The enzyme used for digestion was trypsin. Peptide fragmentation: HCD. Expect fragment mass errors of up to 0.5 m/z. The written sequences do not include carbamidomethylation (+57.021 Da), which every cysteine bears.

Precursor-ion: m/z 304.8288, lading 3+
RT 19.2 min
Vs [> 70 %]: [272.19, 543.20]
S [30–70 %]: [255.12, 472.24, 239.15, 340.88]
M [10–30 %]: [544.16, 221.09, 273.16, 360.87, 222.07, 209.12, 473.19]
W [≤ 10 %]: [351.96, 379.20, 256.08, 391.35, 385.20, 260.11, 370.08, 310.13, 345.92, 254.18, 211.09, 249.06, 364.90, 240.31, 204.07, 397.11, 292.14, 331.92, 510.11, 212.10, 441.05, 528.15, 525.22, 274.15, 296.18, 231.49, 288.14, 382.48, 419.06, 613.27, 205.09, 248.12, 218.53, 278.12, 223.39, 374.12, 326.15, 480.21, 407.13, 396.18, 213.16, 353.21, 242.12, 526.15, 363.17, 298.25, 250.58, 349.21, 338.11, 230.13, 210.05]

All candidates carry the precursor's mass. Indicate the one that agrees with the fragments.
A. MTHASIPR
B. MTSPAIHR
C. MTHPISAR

A, sequence MTHASIPR.

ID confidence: firm, 99%
Explained peaks: y2 or y5^2 at 272.19 | y5 at 543.20 | y2-17 or y7-18^3 at 255.12 | y4 at 472.24 | y6^2 at 340.88 | y5+i at 544.16 | b4^2 at 221.09 | b7-18^2 at 360.87 | y4+i at 473.19 | y7^2 at 391.35 | y3 at 385.20 | b3 at 370.08 | b4 at 441.05 | b5 at 528.15